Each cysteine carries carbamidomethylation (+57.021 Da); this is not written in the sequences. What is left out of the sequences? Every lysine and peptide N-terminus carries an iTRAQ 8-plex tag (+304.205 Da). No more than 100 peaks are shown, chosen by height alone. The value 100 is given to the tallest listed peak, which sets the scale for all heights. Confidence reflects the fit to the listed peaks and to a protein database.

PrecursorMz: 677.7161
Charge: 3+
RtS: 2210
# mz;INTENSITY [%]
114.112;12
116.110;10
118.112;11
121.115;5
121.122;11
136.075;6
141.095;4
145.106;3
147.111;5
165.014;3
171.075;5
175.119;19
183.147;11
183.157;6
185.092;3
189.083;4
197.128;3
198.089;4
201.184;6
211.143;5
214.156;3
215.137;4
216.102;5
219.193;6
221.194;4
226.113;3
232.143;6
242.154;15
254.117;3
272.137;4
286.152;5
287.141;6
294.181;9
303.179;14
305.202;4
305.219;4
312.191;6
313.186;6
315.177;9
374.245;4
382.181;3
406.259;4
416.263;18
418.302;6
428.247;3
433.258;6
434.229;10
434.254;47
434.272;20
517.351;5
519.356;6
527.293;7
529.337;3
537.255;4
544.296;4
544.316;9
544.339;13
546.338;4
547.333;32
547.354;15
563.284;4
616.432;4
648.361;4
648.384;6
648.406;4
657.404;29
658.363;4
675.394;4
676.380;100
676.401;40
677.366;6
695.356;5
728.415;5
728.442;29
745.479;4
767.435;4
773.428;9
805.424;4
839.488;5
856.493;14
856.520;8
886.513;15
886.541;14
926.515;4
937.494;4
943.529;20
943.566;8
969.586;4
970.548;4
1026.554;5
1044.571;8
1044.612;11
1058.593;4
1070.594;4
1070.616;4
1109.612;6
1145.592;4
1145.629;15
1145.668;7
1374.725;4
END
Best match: EIEPITTSQALQIAGR
Match probability: 99%
Formula: C81[13C]7H151N24[15N]O29
Theoretical neutral mass: 2030.1315 Da
Backbone bonds with an ion: 14 of 15
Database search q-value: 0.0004
Protein match: ATP-dependent RNA helicase SUPV3L1, mitochondrial (SUPV3L1, A0ABI7Y7G0)
Fragment annotation:
- y1, 175.12
- y2, 232.14
- y3, 303.18
- y4, 416.26
- y5, 544.32
- y6, 657.40
- y7, 728.44
- y8, 856.49
- y9, 943.53
- y10, 1044.57
- y11, 1145.63
- b1, 434.25
- b2, 547.33
- b4, 773.43
- b5, 886.51
- b10, 1374.73
- y3-NH3, 286.15
- y5-NH3, 527.29
- y8-NH3, 839.49
- y9-NH3, 926.52
- y10-H2O, 1026.55
- b2-H2O, 529.34
- b3-H2O, 658.36
- b7-H2O, 1070.59
- a1, 406.26
- a3, 648.38
- int PI-CO, 183.15
- int IT-H2O, 197.13
- int PI, 211.14
- int IT, 215.14
- int PIT-H2O, 294.18
- int PIT, 312.19
- int QAL, 313.19
- reporter, 114.11
- reporter, 116.11
- reporter, 118.11
- reporter, 121.12
- reporter, 121.12

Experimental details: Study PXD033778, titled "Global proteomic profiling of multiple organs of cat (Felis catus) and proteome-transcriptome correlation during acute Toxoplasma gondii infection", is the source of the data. The sample was taken from Felis catus. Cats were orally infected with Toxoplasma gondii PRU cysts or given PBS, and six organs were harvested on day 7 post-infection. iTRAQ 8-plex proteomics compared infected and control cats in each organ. Sample details: time: 7 days post-infection. Digested with trypsin. Spectrometer: TripleTOF 5600.